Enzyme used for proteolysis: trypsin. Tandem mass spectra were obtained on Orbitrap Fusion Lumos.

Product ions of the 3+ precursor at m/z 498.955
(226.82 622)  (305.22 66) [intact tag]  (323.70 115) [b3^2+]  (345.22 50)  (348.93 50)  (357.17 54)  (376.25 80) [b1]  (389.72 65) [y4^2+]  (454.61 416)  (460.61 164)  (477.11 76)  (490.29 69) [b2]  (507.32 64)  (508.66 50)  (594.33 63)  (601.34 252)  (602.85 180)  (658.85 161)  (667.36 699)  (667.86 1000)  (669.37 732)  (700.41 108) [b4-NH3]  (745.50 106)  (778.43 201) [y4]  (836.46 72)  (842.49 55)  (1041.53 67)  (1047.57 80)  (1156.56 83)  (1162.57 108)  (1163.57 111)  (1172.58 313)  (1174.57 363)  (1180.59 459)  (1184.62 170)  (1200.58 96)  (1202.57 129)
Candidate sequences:
- [+304.2071]-ANRAPK[+304.2071]DD (90%)
Molecular formula: C51[13C]14H109N15[15N]4O20
Share of listed intensity explained: 9%
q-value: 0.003
Order taken from the database: P5-D8